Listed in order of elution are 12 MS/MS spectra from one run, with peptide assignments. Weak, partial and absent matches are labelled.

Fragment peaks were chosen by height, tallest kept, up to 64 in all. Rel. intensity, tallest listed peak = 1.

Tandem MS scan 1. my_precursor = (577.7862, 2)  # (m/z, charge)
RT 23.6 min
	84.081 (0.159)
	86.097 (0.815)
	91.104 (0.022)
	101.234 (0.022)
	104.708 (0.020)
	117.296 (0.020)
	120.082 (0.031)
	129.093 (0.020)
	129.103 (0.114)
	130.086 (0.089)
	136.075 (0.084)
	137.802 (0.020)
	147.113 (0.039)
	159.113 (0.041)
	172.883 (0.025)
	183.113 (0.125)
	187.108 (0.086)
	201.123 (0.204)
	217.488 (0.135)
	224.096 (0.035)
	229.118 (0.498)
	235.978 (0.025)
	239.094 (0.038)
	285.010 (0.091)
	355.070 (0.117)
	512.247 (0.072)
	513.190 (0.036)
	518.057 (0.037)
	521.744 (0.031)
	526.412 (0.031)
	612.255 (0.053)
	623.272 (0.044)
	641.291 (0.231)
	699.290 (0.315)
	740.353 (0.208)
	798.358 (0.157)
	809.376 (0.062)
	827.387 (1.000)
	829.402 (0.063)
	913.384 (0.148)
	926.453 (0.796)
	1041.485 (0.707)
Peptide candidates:
- IDVSVEAASGGK plus a sodium ion in place of a proton (+21.982 Da), site not determined - 0.90
Protein match: Dihydrolipoyl dehydrogenase, mitochondrial (Dld, O08749)
Taxon: Mus musculus
Observed mass: 1153.558 Da
Peak annotations:
m/z 147.11: y1
m/z 641.29: y7
m/z 740.35: y8
m/z 827.39: y9
m/z 926.45: y10
m/z 1041.49: y11
m/z 229.12: b2
m/z 129.10: y1-H2O
m/z 130.09: y1-NH3
m/z 187.11: y2-NH3
m/z 623.27: y7-H2O
m/z 809.38: y9-H2O
m/z 512.25: y11-H2O++
m/z 201.12: a2
m/z 84.08: imm K-NH3
m/z 86.10: imm L/I

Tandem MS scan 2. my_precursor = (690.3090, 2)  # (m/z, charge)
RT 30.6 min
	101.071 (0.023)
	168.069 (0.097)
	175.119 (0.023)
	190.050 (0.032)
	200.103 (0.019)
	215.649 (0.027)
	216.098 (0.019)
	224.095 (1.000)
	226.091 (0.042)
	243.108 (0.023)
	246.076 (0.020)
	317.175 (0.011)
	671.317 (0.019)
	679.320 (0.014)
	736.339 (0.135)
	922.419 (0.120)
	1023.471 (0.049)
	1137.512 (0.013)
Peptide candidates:
- [Carbamyl]-AQNTWGC[Carbamidomethyl]GSSLR - 0.85
Mods: carbamylation on the N-terminus and carbamidomethylation on C7
Elemental formula: C55H86N20O20S
Protein match: Prelamin-A/C (Lmna, P48678)
Taxon: Mus musculus
Observed mass: 1378.603 Da
Order not fixed by the main ion series: A1-Q2, C7-L11
Peak annotations:
m/z 175.12: y1
m/z 679.32: y6
m/z 736.34: y7
m/z 922.42: y8
m/z 1023.47: y9
m/z 1137.51: y10
m/z 243.11: b2
m/z 101.07: imm Q

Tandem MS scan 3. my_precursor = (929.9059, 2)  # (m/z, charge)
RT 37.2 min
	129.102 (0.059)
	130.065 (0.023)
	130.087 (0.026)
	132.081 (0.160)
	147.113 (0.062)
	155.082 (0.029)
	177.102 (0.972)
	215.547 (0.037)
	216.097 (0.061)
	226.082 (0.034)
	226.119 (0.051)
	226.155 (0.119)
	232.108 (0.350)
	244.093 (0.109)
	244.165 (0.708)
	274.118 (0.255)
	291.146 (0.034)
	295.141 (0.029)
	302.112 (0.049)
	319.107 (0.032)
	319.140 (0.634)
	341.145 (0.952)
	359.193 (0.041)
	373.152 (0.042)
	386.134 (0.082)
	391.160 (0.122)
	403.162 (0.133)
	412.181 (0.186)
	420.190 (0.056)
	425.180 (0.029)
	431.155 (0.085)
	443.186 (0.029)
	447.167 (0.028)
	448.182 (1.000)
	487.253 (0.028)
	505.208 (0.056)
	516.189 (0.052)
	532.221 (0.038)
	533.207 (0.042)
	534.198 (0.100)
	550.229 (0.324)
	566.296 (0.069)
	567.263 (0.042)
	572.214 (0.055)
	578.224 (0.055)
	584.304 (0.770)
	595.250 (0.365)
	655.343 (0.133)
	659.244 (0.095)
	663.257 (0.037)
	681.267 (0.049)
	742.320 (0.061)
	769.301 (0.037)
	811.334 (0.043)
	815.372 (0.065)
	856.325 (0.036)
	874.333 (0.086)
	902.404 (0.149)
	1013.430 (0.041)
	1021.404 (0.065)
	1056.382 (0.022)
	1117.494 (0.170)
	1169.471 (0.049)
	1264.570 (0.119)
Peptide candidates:
- [Carbamidomethyl]-FNEFFSQSC[Carbamidomethyl]APGADPK - 0.75
Observed mass: 1857.797 Da
Peak annotations:
m/z 147.11: y1
m/z 244.17: y2
m/z 359.19: y3
m/z 487.25: y5
m/z 584.30: y6
m/z 655.34: y7
m/z 815.37: y8
m/z 902.40: y9
m/z 1117.49: y11
m/z 1264.57: y12
m/z 319.14: b2
m/z 448.18: b3
m/z 595.25: b4
m/z 742.32: b5
m/z 129.10: y1-H2O
m/z 130.09: y1-NH3
m/z 226.16: y2-H2O
m/z 566.30: y6-H2O
m/z 1013.43: y10-NH3
m/z 302.11: b2-NH3
m/z 431.16: b3-NH3
m/z 578.22: b4-NH3
m/z 811.33: b6-H2O
m/z 177.10: a1
m/z 291.15: a2
m/z 420.19: a3
m/z 155.08: internal PG
m/z 216.10: internal SQ
m/z 226.08: internal NE-H2O
m/z 226.12: internal APG
m/z 244.09: internal NE
m/z 295.14: internal FF
m/z 319.11: internal SC[Carbamidomethyl]A
m/z 341.15: internal PGAD
m/z 373.15: internal NEF-H2O
m/z 391.16: internal NEF
m/z 447.17: internal QSC[Carbamidomethyl]A

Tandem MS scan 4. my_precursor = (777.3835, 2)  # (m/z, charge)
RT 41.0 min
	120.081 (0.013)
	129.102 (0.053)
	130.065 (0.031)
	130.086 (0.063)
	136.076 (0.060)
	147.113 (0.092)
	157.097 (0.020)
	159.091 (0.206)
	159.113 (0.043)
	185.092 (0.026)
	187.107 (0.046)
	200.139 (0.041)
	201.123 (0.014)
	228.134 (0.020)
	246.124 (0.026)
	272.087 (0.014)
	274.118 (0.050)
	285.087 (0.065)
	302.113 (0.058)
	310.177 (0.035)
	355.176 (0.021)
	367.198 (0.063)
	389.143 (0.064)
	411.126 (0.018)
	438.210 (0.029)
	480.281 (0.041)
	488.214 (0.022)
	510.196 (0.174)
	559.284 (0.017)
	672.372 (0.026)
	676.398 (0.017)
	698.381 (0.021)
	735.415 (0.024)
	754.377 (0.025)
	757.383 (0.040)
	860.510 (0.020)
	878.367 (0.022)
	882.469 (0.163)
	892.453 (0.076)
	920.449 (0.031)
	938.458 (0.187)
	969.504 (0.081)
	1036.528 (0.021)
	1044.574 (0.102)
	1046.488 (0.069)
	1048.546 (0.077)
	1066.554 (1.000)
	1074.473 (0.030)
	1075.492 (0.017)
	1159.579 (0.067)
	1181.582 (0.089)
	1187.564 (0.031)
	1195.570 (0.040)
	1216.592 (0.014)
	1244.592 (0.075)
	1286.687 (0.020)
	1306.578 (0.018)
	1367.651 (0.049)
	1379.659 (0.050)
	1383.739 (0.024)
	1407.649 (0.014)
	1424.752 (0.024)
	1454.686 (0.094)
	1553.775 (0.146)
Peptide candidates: none found
Observed mass: 1552.752 Da

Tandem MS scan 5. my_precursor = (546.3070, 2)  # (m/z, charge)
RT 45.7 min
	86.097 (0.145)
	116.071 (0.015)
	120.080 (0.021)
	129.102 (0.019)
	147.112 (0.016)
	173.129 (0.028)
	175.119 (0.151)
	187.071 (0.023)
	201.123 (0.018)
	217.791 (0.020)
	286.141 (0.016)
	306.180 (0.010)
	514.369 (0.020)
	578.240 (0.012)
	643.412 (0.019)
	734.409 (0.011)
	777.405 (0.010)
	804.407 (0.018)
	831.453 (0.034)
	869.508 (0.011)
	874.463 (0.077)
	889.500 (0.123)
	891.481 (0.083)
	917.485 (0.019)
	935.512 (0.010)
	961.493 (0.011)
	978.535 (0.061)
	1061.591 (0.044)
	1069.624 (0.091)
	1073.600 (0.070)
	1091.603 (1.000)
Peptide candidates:
- LSPEELLLR plus a sodium ion in place of a proton (+21.982 Da), site not determined - 0.90
Observed mass: 1090.599 Da
Peak annotations:
m/z 175.12: y1
m/z 514.37: y4
m/z 643.41: y5
m/z 891.48: y7
m/z 978.54: y8
m/z 201.12: b2
m/z 578.24: b5
m/z 804.41: b7
m/z 917.49: b8
m/z 777.41: y6-NH3
m/z 874.46: y7-NH3
m/z 961.49: y8-NH3
m/z 173.13: a2
m/z 889.50: a8
m/z 1091.60: p
m/z 86.10: imm L/I

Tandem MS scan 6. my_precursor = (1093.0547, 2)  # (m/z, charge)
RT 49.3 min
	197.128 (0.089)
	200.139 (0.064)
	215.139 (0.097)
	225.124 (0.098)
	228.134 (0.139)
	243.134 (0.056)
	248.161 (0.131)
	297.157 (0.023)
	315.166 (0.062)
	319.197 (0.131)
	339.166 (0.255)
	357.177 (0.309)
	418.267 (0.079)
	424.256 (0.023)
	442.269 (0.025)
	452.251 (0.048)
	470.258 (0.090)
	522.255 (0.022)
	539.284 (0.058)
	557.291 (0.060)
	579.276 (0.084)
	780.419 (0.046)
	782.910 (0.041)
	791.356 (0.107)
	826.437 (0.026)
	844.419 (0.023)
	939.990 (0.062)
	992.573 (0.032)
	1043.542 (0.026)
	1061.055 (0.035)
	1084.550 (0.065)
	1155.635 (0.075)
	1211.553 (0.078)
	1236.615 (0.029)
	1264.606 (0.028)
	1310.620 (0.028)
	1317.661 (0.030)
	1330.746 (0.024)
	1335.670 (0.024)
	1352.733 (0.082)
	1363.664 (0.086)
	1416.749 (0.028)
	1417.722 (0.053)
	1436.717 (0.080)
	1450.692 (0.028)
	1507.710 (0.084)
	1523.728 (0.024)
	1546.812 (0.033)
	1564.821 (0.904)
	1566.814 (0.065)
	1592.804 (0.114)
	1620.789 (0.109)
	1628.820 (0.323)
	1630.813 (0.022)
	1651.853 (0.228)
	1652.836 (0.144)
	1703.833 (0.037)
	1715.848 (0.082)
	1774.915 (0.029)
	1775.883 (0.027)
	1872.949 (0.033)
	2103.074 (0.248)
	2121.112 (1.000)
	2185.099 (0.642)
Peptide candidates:
- EINLSPDSSSVIVSGLM[Oxidation]VATK plus a sodium ion in place of a proton (+21.982 Da), site not determined - 0.90
Protein match: Fibronectin (Fn1, P11276)
Taxon: Mus musculus
Observed mass: 2184.095 Da
Peak annotations:
m/z 248.16: y2
m/z 319.20: y3
m/z 418.27: y4
m/z 1628.82: y16
m/z 1715.85: y17
m/z 243.13: b2
m/z 357.18: b3
m/z 470.26: b4
m/z 557.29: b5
m/z 791.36: b7
m/z 1264.61: b12
m/z 1363.66: b13
m/z 1450.69: b14
m/z 1507.71: b15
m/z 1620.79: b16
m/z 1564.82: y16-CH4SO
m/z 1651.85: y17-CH4SO
m/z 225.12: b2-H2O
m/z 339.17: b3-H2O
m/z 452.25: b4-H2O
m/z 539.28: b5-H2O
m/z 1703.83: b17-CH4SO
m/z 215.14: a2
m/z 442.27: a4
m/z 1236.62: a12
m/z 1335.67: a13
m/z 1592.80: a16
m/z 1061.06: p-CH4SO++
m/z 1084.55: p-NH3++
m/z 2185.10: p
m/z 297.16: internal NLS-H2O
m/z 315.17: internal NLS

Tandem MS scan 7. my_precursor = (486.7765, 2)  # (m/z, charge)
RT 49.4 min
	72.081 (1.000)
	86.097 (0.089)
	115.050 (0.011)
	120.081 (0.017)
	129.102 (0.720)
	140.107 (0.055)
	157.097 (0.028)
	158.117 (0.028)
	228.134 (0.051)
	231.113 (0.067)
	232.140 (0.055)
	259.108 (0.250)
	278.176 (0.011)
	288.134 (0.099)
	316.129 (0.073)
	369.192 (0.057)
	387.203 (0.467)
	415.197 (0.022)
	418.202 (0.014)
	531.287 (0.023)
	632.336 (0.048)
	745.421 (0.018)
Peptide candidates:
- [Carbamyl]-ALLTLADGR - 0.40
Observed mass: 971.538 Da
Peak annotations:
m/z 232.14: y2
m/z 418.20: y4
m/z 531.29: y5
m/z 632.34: y6
m/z 745.42: y7
m/z 115.05: b1
m/z 228.13: b2
m/z 86.10: imm L/I

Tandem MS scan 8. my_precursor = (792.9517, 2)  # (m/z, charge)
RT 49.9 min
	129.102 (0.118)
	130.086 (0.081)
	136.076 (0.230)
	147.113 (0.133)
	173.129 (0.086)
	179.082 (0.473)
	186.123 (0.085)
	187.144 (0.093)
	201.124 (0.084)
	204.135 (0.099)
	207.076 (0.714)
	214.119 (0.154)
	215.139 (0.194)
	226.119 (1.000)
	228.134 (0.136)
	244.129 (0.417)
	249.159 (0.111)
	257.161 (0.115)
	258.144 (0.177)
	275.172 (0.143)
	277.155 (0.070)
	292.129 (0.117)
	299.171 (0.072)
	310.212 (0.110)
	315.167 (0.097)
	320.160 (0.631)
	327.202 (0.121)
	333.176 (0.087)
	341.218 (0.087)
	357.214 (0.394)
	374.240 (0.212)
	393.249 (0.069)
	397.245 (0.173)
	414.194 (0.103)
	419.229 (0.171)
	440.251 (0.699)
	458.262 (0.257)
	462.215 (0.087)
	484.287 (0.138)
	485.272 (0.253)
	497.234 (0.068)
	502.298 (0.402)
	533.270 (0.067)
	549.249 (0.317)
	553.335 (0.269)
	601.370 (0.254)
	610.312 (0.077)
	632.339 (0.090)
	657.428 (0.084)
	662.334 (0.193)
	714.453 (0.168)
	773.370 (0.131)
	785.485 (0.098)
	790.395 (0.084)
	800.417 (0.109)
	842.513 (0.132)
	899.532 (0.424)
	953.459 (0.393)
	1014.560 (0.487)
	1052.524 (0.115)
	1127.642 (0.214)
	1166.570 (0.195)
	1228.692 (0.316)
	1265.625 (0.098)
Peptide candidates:
- [Carbamyl]-SIITLDGGALVQVQK - 0.90
Mods: carbamylation on the N-terminus
Elemental formula: C69H121N19O23
Protein match: Fatty acid-binding protein, adipocyte (Fabp4, P04117)
Taxon: Mus musculus
Observed mass: 1583.889 Da
Order not fixed by the main ion series: S1-I2
Peak annotations:
m/z 147.11: y1
m/z 275.17: y2
m/z 374.24: y3
m/z 502.30: y4
m/z 601.37: y5
m/z 714.45: y6
m/z 785.49: y7
m/z 393.25: y7++
m/z 842.51: y8
m/z 899.53: y9
m/z 1014.56: y10
m/z 1127.64: y11
m/z 1228.69: y12
m/z 244.13: b2
m/z 357.21: b3
m/z 458.26: b4
m/z 800.42: b8
m/z 129.10: y1-H2O
m/z 130.09: y1-NH3
m/z 257.16: y2-H2O
m/z 258.14: y2-NH3
m/z 484.29: y4-H2O
m/z 485.27: y4-NH3
m/z 226.12: b2-H2O
m/z 440.25: b4-H2O
m/z 553.34: b5-H2O
m/z 187.14: internal IT-CO
m/z 215.14: internal IT
m/z 228.13: internal VQ
m/z 299.17: internal GGAL
m/z 327.20: internal VQV
m/z 341.22: internal LVQ

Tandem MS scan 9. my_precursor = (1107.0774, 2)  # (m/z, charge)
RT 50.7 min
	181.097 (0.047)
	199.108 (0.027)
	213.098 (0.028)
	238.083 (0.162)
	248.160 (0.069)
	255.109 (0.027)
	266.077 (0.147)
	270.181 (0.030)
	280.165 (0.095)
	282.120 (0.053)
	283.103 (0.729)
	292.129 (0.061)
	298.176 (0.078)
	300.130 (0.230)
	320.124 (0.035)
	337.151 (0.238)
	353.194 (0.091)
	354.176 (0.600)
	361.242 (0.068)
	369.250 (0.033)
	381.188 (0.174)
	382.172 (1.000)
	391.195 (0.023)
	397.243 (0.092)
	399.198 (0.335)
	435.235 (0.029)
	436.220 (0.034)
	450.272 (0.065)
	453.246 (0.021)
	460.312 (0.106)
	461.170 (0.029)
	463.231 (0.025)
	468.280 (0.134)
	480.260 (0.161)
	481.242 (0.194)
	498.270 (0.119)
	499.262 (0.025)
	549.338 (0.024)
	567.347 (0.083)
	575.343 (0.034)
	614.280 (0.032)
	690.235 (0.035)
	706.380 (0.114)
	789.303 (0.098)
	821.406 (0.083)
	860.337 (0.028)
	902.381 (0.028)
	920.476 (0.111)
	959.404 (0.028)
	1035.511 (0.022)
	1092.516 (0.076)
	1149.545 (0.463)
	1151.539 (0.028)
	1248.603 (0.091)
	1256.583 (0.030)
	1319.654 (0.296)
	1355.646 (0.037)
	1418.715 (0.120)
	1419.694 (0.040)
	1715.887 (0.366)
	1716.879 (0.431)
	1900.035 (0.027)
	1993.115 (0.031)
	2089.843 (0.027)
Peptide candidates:
- [Carbamidomethyl]-QNVVPTVVAVGGDVDMDVLTK - 0.60
Observed mass: 2212.140 Da
Peak annotations:
m/z 248.16: y2
m/z 361.24: y3
m/z 460.31: y4
m/z 575.34: y5
m/z 706.38: y6
m/z 821.41: y7
m/z 920.48: y8
m/z 1035.51: y9
m/z 1092.52: y10
m/z 1149.55: y11
m/z 1248.60: y12
m/z 1319.65: y13
m/z 1418.72: y14
m/z 1715.89: y17
m/z 300.13: b2
m/z 399.20: b3
m/z 498.27: b4
m/z 282.12: b2-H2O
m/z 283.10: b2-NH3
m/z 381.19: b3-H2O
m/z 382.17: b3-NH3
m/z 480.26: b4-H2O
m/z 481.24: b4-NH3
m/z 181.10: internal PT-H2O
m/z 199.11: internal PT
m/z 270.18: internal VVA
m/z 280.17: internal VPT-H2O
m/z 298.18: internal VPT
m/z 369.25: internal VVAV
m/z 397.24: internal VVPT
m/z 461.17: internal DVDM
m/z 468.28: internal PTVVA
m/z 567.35: internal PTVVAV
m/z 1716.88: y17 isotope

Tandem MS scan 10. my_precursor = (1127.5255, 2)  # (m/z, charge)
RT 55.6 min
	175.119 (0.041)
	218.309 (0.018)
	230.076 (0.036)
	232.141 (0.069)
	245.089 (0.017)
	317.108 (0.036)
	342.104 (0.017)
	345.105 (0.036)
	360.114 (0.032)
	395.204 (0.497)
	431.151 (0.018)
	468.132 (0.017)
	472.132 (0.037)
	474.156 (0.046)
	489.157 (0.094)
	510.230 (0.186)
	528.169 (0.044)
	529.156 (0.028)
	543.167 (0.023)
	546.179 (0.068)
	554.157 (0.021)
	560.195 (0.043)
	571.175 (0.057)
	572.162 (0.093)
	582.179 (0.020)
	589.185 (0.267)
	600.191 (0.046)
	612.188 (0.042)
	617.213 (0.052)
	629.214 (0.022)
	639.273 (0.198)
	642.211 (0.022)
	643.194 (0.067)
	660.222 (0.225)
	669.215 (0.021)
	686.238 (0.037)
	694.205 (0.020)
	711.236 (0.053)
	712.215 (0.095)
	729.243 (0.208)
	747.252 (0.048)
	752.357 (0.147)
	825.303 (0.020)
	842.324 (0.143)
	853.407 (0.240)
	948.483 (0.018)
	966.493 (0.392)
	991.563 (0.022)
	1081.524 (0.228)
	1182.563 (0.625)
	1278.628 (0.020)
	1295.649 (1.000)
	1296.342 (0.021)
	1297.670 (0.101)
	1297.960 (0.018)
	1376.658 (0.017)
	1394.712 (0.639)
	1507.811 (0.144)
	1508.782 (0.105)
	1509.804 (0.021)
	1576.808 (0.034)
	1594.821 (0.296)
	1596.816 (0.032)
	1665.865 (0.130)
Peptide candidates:
- [Carbamyl]-GGSDNDASLVITDLTLEDYGR - 0.60
Observed mass: 2253.036 Da
Peak annotations:
m/z 175.12: y1
m/z 232.14: y2
m/z 395.20: y3
m/z 510.23: y4
m/z 639.27: y5
m/z 752.36: y6
m/z 853.41: y7
m/z 966.49: y8
m/z 1081.52: y9
m/z 1182.56: y10
m/z 1295.65: y11
m/z 1394.71: y12
m/z 1507.81: y13
m/z 1594.82: y14
m/z 1665.87: y15
m/z 245.09: b3
m/z 360.11: b4
m/z 474.16: b5
m/z 589.19: b6
m/z 660.22: b7
m/z 747.25: b8
m/z 948.48: y8-H2O
m/z 1278.63: y11-NH3
m/z 1576.81: y14-H2O
m/z 342.10: b4-H2O
m/z 571.18: b6-H2O
m/z 572.16: b6-NH3
m/z 642.21: b7-H2O
m/z 643.19: b7-NH3
m/z 729.24: b8-H2O
m/z 842.32: b9-H2O
m/z 230.08: internal DN
m/z 317.11: internal SDN
m/z 345.11: internal DND

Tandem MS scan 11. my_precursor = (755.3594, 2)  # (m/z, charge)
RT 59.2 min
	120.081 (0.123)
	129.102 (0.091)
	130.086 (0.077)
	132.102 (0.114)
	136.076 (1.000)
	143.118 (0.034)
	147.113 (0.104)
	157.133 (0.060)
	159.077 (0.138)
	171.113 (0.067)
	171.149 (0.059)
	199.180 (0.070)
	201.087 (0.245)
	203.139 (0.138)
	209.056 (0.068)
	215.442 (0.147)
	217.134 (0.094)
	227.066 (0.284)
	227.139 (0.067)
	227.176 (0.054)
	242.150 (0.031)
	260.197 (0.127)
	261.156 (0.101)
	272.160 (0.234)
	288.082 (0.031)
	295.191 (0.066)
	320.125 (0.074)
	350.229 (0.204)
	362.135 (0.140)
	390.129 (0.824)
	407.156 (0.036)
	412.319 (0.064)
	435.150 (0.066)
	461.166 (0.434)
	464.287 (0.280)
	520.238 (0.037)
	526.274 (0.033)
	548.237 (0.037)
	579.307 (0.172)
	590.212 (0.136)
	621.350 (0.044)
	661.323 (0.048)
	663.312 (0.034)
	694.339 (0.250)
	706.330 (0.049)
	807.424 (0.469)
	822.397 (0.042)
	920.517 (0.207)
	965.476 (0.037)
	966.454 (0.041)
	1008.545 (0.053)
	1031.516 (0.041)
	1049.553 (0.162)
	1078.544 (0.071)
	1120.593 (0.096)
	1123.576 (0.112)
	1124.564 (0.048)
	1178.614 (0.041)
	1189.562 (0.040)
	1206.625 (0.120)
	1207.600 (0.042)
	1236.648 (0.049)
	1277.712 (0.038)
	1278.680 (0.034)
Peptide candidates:
- EN[Ammonia-loss]YAELLDDGFLK - 0.75
Observed mass: 1508.704 Da
Peak annotations:
m/z 147.11: y1
m/z 260.20: y2
m/z 464.29: y4
m/z 579.31: y5
m/z 694.34: y6
m/z 807.42: y7
m/z 920.52: y8
m/z 1049.55: y9
m/z 1120.59: y10
m/z 227.07: b2
m/z 390.13: b3
m/z 461.17: b4
m/z 590.21: b5
m/z 129.10: y1-H2O
m/z 130.09: y1-NH3
m/z 209.06: b2-H2O
m/z 362.14: a3
m/z 199.18: internal LL-CO
m/z 201.09: internal AE
m/z 227.18: internal LL
m/z 288.08: internal DDG
m/z 320.13: internal DGF
m/z 435.15: internal DDGF
m/z 120.08: imm F
m/z 136.08: imm Y

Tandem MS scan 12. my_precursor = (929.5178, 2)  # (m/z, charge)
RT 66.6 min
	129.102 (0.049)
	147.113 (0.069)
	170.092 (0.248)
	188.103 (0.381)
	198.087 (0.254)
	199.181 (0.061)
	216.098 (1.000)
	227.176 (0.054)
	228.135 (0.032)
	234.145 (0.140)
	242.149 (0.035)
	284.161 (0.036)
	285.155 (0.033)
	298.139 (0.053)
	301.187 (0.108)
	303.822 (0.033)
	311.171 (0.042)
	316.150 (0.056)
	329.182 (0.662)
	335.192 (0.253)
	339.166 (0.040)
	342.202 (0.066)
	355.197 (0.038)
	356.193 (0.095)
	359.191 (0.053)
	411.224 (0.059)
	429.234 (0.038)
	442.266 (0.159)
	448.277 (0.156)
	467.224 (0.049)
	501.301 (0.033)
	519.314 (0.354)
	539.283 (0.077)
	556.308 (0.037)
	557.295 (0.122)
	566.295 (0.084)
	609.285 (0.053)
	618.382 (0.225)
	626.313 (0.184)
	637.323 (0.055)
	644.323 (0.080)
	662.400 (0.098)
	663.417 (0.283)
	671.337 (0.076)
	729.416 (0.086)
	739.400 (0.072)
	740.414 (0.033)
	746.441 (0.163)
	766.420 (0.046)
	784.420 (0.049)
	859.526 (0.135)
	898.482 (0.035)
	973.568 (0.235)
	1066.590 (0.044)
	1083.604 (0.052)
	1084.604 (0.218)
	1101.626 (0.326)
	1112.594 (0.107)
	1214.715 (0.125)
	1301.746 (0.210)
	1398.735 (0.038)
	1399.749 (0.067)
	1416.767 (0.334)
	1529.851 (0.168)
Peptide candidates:
- [Carbamidomethyl]-SALLDSIQNLQVALTSK - 0.70
Observed mass: 1857.021 Da
Peak annotations:
m/z 147.11: y1
m/z 234.15: y2
m/z 335.19: y3
m/z 448.28: y4
m/z 519.31: y5
m/z 618.38: y6
m/z 746.44: y7
m/z 859.53: y8
m/z 973.57: y9
m/z 1101.63: y10
m/z 1214.72: y11
m/z 1301.75: y12
m/z 1416.77: y13
m/z 1529.85: y14
m/z 216.10: b2
m/z 329.18: b3
m/z 442.27: b4
m/z 557.30: b5
m/z 644.32: b6
m/z 1112.59: b10
m/z 129.10: y1-H2O
m/z 501.30: y5-H2O
m/z 729.42: y7-NH3
m/z 1084.60: y10-NH3
m/z 1399.75: y13-NH3
m/z 198.09: b2-H2O
m/z 311.17: b3-H2O
m/z 539.28: b5-H2O
m/z 626.31: b6-H2O
m/z 739.40: b7-H2O
m/z 188.10: a2
m/z 301.19: a3
m/z 199.18: internal LL-CO
m/z 227.18: internal LL
m/z 228.14: internal NL
m/z 242.15: internal IQ
m/z 298.14: internal LDS-H2O
m/z 316.15: internal LDS
m/z 342.20: internal LLD
m/z 356.19: internal IQN
m/z 429.23: internal LLDS

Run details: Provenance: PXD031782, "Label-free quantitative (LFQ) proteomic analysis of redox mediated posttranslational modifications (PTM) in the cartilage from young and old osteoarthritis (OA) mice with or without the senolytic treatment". This one is from Mus musculus. Recorded for this sample: strain: C57BL/6; material: knee joint cartilage; health: osteoarthritis (anterior cruciate ligament transection). Digested with trypsin. Spectrometer: Q Exactive HF.